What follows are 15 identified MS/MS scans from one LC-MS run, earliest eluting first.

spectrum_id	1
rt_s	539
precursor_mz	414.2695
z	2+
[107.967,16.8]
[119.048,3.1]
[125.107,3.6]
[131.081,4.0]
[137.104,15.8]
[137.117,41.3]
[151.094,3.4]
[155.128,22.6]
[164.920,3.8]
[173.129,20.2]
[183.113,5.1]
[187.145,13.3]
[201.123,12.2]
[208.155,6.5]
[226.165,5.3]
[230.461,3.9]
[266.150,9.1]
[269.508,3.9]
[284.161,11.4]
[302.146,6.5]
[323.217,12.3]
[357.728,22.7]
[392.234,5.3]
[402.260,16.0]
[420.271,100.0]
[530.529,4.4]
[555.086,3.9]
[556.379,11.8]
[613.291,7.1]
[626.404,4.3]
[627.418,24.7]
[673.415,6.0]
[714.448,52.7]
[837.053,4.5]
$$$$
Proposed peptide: LSAK[Label:13C(6)15N(2)]PPAK[Label:13C(6)15N(2)], very strong, 99%
Protein match: Non-histone chromosomal protein HMG-14 (HMGN1, P05114)
Protein positions: 24-31
Fragment assignments:
y1 +K[Label:13C(6)15N(2)] 155.13
y2 +A 226.17
y3 +P 323.22
y4 +P 420.27
y5 +K[Label:13C(6)15N(2)] 556.38
y6 +A 627.42
y7 +S 714.45
y7²⁺ 357.73
b2 +LS 201.12
b7 673.42
y1-H2O 137.12
y2-H2O 208.16
y4-H2O 402.26
b2-H2O 183.11
a2 173.13
int(PPA) 266.15

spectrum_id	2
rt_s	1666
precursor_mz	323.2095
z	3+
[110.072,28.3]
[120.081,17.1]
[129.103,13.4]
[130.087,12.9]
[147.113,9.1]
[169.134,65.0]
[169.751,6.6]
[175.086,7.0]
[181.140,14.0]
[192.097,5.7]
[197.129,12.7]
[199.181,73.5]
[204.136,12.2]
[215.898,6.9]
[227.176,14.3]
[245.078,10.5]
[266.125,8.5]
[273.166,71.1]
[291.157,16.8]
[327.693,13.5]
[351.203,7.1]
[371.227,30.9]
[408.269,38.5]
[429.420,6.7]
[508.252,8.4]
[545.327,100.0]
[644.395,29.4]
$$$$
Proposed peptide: LIPVHQVR[Label:13C(6)], very strong, 99%
Protein match: U3 small nucleolar RNA-associated protein 18 homolog (UTP18, Q9Y5J1)
Protein positions: 330-337
Fragment assignments:
y1 +R[Label:13C(6)] 181.14
y3 +QV 408.27
y4 +H 545.33
y4²⁺ 273.17
y5 +V 644.40
y6²⁺ +P 371.23
b2 +LI 227.18
a2 199.18
int(PV-CO) 169.13
int(PV) 197.13
int(HQ) 266.13
imm H 110.07

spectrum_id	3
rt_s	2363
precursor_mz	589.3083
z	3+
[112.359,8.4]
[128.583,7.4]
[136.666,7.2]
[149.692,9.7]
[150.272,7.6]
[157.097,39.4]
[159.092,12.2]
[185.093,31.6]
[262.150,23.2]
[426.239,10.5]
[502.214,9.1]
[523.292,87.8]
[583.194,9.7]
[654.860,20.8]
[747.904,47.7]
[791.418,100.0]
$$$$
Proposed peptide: SPSWQR[Label:13C(6)]PNQGVPSTGR[Label:13C(6)], strong, 90%
Protein match: PDZ and LIM domain protein 5 (PDLIM5, Q96HC4)
Protein positions: 360-375
Fragment assignments:
y4 426.24
y5 +P 523.29
y5²⁺ 262.15
y12²⁺ 654.86
y13²⁺ +W 747.90
y14²⁺ +S 791.42
b2 +SP 185.09
a2 157.10
imm W 159.09

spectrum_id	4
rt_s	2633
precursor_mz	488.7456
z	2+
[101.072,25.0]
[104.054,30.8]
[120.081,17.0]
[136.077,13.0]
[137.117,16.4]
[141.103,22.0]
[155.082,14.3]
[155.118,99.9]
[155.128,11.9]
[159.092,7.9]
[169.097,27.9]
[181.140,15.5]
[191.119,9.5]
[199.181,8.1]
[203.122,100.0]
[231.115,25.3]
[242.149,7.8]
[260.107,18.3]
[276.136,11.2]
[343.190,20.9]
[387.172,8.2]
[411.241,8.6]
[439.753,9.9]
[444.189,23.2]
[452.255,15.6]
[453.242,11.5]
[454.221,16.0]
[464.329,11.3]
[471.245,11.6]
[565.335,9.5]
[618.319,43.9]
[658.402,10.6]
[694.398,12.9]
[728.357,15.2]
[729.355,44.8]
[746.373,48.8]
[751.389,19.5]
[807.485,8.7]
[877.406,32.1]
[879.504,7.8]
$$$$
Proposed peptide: VMQFQGMK[Label:13C(6)15N(2)], very strong, 99%
Protein match: Legumain (LGMN, Q99538)
Protein positions: 280-287
Fragment assignments:
y1 +K[Label:13C(6)15N(2)] 155.13
y3 +GM 343.19
y4 +Q 471.25
y5 +F 618.32
y6 +Q 746.37
y7 +M 877.41
b2 +VM 231.12
y1-H2O 137.12
y4-NH3 454.22
y6-NH3 729.36
a2 203.12
int(MQ) 260.11
int(QF) 276.14
imm Q 101.07
imm M 104.05
imm F 120.08

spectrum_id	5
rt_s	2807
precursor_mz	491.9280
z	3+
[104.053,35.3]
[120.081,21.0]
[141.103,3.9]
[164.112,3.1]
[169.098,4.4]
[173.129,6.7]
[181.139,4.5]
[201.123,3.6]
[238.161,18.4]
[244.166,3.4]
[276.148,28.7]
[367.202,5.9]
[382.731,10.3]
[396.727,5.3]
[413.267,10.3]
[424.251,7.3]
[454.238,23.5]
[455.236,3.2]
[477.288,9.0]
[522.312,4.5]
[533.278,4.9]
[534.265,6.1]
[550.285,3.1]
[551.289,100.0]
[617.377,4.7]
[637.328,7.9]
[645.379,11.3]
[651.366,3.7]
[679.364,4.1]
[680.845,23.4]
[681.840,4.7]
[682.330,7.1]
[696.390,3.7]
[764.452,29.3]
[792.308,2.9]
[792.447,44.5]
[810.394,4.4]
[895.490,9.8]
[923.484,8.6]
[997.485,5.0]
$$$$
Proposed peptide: LSNR[Label:13C(6)]PAFMPSEGR[Label:13C(6)], very strong, 99%
Protein match: Alpha-actinin-1 (ACTN1, P12814)
Protein positions: 347-359
Fragment assignments:
y1 +R[Label:13C(6)] 181.14
y2 +G 238.16
y3 +E 367.20
y4 +S 454.24
y5 +P 551.29
y5²⁺ 276.15
y6 +M 682.33
y9 +PAF 997.49
y11²⁺ +NR[Label:13C(6)] 637.33
y12²⁺ +S 680.85
b2 +LS 201.12
b4 +NR[Label:13C(6)] 477.29
b6 +PA 645.38
b7 +F 792.45
b7²⁺ 396.73
b8 +M 923.48
y1-NH3 164.11
y5-H2O 533.28
y5-NH3 534.27
a2 173.13
a7 764.45
a8 895.49
int(PA-CO) 141.10
int(PA) 169.10
imm M 104.05
imm F 120.08

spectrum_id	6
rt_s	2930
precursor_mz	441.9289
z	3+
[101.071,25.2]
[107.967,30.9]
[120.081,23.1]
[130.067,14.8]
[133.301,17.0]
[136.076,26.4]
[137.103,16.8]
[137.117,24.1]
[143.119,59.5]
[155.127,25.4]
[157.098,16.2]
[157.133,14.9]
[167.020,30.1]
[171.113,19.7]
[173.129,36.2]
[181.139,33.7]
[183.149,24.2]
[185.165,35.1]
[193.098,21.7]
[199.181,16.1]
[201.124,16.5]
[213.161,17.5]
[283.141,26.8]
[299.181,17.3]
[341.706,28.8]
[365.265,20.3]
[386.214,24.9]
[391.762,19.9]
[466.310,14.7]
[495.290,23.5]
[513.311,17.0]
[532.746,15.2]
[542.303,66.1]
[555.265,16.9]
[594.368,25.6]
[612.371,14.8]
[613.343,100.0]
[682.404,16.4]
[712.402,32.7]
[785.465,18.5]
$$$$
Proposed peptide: VLQATVVAVGSGSK[Label:13C(6)15N(2)], very strong, 99%
Protein match: 10 kDa heat shock protein, mitochondrial (HSPE1, P61604)
Protein positions: 41-54
Fragment assignments:
y1 +K[Label:13C(6)15N(2)] 155.13
y3 +GS 299.18
y4 +S 386.21
y6 +VG 542.30
y7 +A 613.34
y8 +V 712.40
b2 +VL 213.16
b5 +QAT 513.31
b6 +V 612.37
y1-H2O 137.12
b5-H2O 495.29
b6-H2O 594.37
a2 185.17
imm Q 101.07

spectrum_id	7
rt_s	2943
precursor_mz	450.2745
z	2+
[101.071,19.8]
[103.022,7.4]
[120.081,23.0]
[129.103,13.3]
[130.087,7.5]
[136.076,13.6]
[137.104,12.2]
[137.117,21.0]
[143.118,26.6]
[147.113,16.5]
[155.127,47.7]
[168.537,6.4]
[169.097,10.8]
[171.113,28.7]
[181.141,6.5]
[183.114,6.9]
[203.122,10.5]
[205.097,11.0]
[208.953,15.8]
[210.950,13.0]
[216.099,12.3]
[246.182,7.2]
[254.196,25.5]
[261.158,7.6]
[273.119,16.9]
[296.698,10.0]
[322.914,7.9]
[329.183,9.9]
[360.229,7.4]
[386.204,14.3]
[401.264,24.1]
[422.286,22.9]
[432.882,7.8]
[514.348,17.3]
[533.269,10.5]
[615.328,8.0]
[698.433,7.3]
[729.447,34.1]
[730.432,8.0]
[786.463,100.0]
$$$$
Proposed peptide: LGSQIFVK[Label:13C(6)15N(2)], very strong, 99%
Protein match: Tight junction protein 2 (TJP2, Q9UDY2)
Protein positions: 323-330
Fragment assignments:
y1 +K[Label:13C(6)15N(2)] 155.13
y2 +V 254.20
y3 +F 401.26
y4 +I 514.35
y6 +SQ 729.45
y7 +G 786.46
b2 +LG 171.11
b4 +SQ 386.20
y1-H2O 137.12
a2 143.12
int(SQ) 216.10
int(IF) 261.16
int(GSQ) 273.12
int(SQI) 329.18
int(IFV) 360.23
imm Q 101.07
imm F 120.08

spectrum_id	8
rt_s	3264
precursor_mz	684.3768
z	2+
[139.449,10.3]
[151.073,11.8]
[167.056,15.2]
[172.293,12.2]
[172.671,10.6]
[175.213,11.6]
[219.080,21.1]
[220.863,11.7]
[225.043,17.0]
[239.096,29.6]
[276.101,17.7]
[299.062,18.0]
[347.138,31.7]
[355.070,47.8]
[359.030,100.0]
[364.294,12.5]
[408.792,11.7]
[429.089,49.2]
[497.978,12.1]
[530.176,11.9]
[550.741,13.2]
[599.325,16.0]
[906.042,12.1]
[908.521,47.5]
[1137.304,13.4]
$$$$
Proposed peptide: M[Oxidation]AGAIPLVTAGSQK[Label:13C(6)15N(2)], strong, 90%
Protein match: Quinone oxidoreductase PIG3 (TP53I3, Q53FA7)
Protein positions: 163-176
Fragment assignments:
y6 599.33
y9 +PLV 908.52
b2 +M[Oxidation]A 219.08
b3 +G 276.10
b4 +A 347.14

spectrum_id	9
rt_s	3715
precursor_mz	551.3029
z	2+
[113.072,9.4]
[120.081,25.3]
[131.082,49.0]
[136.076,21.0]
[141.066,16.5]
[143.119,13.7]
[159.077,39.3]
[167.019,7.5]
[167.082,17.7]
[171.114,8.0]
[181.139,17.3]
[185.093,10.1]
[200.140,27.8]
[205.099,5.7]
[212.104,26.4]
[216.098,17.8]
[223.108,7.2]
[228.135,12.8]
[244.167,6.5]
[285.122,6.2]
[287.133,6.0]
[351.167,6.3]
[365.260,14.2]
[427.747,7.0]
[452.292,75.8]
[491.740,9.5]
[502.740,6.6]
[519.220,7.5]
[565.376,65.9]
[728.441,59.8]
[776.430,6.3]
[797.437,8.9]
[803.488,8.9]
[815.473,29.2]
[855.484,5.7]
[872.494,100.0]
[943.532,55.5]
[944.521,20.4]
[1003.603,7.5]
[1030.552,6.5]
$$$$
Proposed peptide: ASAGSYISALR[Label:13C(6)], very strong, 99%
Protein match: Proteasome subunit beta type-8 (PSMB8, P28062)
Protein positions: 92-102
Fragment assignments:
y1 +R[Label:13C(6)] 181.14
y3 +AL 365.26
y4 +S 452.29
y5 +I 565.38
y6 +Y 728.44
y7 +S 815.47
y8 +G 872.49
y9 +A 943.53
b2 +AS 159.08
b4 +AG 287.13
y8-H2O²⁺ 427.75
b2-H2O 141.07
b3-H2O 212.10
b6-H2O 519.22
a2 131.08
int(SAG) 216.10
imm Y 136.08

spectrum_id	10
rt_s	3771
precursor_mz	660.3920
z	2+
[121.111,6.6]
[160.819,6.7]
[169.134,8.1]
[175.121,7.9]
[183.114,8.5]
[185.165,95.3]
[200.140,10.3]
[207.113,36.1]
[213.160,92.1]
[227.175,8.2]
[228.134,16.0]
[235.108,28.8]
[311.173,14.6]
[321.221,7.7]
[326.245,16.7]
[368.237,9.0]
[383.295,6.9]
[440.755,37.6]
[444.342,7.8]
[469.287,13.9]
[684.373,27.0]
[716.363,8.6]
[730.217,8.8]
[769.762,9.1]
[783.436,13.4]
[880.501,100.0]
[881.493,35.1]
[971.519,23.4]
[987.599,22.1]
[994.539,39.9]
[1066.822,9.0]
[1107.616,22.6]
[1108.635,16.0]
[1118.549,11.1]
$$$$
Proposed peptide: VILNPVNTNLSK[Label:13C(6)15N(2)], very strong, 99%
Protein match: Kinesin-like protein KIF13B (KIF13B, Q9NQT8)
Protein positions: 35-46
Fragment assignments:
y4 469.29
y6 +NT 684.37
y7 +V 783.44
y8 +P 880.50
y8²⁺ 440.76
y9 +N 994.54
y10 +L 1107.62
b2 +VI 213.16
b3 +L 326.25
a2 185.17
int(LN-CO) 200.14
int(IL) 227.18
int(LN) 228.13
int(NPV) 311.17

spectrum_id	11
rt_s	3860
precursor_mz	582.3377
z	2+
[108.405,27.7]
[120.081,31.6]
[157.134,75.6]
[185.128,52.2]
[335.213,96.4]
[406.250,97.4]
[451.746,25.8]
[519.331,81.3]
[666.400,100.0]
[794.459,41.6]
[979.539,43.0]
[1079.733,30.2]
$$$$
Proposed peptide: ALANQFLAPGR[Label:13C(6)], very strong, 99%
Protein match: Vesicle transport protein USE1 (USE1, Q9NZ43)
Protein positions: 84-94
Fragment assignments:
y3 +PGR[Label:13C(6)] 335.21
y4 +A 406.25
y5 +L 519.33
y6 +F 666.40
y7 +Q 794.46
y9 +AN 979.54
b2 +AL 185.13
a2 157.13
imm F 120.08

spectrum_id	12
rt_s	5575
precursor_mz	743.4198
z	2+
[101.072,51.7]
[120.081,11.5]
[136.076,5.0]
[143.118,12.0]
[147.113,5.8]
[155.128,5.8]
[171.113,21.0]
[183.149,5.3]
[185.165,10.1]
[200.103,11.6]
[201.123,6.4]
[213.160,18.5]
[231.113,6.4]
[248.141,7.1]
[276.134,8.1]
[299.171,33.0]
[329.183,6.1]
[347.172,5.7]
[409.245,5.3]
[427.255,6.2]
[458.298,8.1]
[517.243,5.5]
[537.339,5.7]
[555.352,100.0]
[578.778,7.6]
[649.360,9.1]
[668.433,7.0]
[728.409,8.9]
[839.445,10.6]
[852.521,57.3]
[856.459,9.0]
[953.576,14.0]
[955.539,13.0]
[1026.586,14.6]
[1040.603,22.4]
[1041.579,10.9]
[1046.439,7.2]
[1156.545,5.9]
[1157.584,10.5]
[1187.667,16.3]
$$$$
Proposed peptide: VAQFSTPSLPPTLK, very strong, 99%
Protein match: Acylamino-acid-releasing enzyme (APEH, P13798)
Protein positions: 421-434
Fragment assignments:
y1 +K 147.11
y4 +PTL 458.30
y5 +P 555.35
y6 +L 668.43
y8 +PS 852.52
y9 +T 953.58
y10 +S 1040.60
y11 +F 1187.67
b2 +VA 171.11
b3 +Q 299.17
y5-H2O 537.34
y12-H2O²⁺ 649.36
a2 143.12
int(AQ) 200.10
int(SL) 201.12
int(QF-CO) 248.14
int(QF) 276.13
int(AQF) 347.17
int(LPPT) 409.25
imm Q 101.07
imm F 120.08

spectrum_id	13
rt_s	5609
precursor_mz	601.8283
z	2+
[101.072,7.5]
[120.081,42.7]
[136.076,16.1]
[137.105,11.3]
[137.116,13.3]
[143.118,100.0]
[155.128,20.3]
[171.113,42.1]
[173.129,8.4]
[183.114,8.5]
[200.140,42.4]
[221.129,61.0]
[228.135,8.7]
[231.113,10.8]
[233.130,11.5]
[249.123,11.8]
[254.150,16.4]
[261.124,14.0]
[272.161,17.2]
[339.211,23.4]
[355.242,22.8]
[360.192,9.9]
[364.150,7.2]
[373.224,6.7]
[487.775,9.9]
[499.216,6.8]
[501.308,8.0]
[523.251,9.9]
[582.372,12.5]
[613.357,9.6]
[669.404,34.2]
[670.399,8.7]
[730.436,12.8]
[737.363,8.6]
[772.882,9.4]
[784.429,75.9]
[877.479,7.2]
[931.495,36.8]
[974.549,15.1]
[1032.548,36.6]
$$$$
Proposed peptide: GITFDSGGISIK[Label:13C(6)15N(2)], very strong, 99%
Protein match: Cytosol aminopeptidase (LAP3, P28838)
Protein positions: 283-294
Fragment assignments:
y1 +K[Label:13C(6)15N(2)] 155.13
y3 +SI 355.24
y6 +GGI 582.37
y7 +S 669.40
y8 +D 784.43
y9 +F 931.50
y10 +T 1032.55
b2 +GI 171.11
b3 +T 272.16
y1-H2O 137.12
b3-H2O 254.15
a2 143.12
int(TF-CO) 221.13
int(GGI) 228.14
int(TF-H2O) 231.11
int(TF) 249.12
int(TFD) 364.15
imm F 120.08

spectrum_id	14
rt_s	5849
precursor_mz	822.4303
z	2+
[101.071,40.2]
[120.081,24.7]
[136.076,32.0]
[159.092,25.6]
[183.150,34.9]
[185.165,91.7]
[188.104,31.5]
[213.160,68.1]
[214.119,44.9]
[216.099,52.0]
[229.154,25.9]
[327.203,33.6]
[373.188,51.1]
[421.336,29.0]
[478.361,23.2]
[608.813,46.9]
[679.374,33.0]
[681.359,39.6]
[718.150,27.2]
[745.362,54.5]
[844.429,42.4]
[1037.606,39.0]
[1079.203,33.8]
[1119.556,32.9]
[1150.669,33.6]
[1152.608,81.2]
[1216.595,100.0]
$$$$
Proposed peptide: IVNTPFQVLM[Oxidation]NSEK[Label:13C(6)15N(2)], strong, 85%
Protein match: Transmembrane 9 superfamily member 4 (TM9SF4, Q92544)
Protein positions: 85-98
Fragment assignments:
y6 745.36
y7 +V 844.43
y9 +FQ 1119.56
y10 +P 1216.60
y10²⁺ 608.81
b2 +IV 213.16
b3 +N 327.20
y10-CH4SO 1152.61
a2 185.17
int(NT-CO) 188.10
int(VN) 214.12
int(NT) 216.10
int(PFQ) 373.19
imm Q 101.07
imm F 120.08

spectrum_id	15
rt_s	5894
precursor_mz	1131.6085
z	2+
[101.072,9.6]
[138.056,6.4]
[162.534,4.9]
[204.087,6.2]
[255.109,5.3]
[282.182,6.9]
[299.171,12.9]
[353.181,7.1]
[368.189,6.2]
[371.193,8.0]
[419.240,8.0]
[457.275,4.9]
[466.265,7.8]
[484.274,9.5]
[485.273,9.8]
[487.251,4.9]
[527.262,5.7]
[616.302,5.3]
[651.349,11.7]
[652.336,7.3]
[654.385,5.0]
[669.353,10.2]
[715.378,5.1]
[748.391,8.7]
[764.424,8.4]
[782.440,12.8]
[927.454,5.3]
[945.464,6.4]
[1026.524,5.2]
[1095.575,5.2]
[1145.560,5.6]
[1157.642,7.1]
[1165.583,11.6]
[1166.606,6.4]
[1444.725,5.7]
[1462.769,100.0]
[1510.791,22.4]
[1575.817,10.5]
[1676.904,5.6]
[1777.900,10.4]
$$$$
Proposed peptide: LGQSVTTIPTVGFNVETVTYK[Label:13C(6)15N(2)], strong, 90%
Protein match: ADP-ribosylation factor 6 (ARF6, P62330)
Protein positions: 35-55
Fragment assignments:
y3 +TYK[Label:13C(6)15N(2)] 419.24
y6 +ETV 748.39
y13 1462.77
y15 +TI 1676.90
b3 +LGQ 299.17
b5 +SV 485.27
b4-H2O 368.19
b7-H2O 669.35
b8-H2O 782.44
a5 457.28
imm Q 101.07

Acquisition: Sampled organism(s): Homo sapiens. Quantitative proteomic characterization of stomach (gastric) cancer cell lines using a SILAC-labelled reference proteome as an internal standard. Several gastric cancer cell lines (SNU-1, SNU-5, SNU-16, MKN-45, MKN-74) were analysed with replicates and peptide fractionation. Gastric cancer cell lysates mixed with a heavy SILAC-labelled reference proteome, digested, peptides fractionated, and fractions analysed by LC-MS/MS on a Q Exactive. Recorded for this sample: strain: MKN-45; material: cells; health: stomach cancer; fraction: fraction 7. Enzyme used for proteolysis: trypsin. Fragment spectra were generated by HCD and measured on Q Exactive.